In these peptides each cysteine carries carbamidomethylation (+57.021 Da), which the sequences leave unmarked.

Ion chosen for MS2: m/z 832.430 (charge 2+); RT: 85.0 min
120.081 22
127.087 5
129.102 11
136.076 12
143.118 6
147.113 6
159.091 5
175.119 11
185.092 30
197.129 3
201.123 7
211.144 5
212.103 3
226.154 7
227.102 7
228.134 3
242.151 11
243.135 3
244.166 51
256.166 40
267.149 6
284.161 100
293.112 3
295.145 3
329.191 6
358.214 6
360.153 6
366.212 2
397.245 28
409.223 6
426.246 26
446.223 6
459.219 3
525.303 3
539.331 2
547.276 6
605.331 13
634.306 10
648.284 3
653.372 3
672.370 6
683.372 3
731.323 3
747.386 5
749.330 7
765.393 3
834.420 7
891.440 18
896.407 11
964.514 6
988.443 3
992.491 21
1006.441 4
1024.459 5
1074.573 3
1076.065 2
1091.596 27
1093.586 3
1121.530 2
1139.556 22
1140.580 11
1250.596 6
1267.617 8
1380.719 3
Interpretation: [+42.0106]-AAVLQFTGSLSTSDPK
Match probability: 99%
Chemical formula: C73H118N18O26; Matched intensity: 64%; Observed mass: 1662.845 Da; Residues the ladder does not order: A1-A2, S13-D14
Peak annotations: 120.081 immonium F; 129.102 y1-H2O; 147.113 y1; 185.092 b2; 201.123 int SL; 226.154 y2-H2O; 242.151 int LQ; 244.166 y2; 256.166 a3; 284.161 b3; 397.245 b4; 446.223 y4; 525.303 b5; 547.276 y5; 634.306 y6; 672.370 b6; 747.386 y7; 834.420 y8; 891.440 y9; 992.491 y10; 1139.556 y11; 1250.596 y12-NH3; 1267.617 y12

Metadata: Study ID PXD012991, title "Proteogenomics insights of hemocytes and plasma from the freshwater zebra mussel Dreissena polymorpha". The sample was obtained from Dreissena polymorpha. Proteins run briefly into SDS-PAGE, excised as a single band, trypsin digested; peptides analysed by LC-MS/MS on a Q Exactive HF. The protease here was trypsin.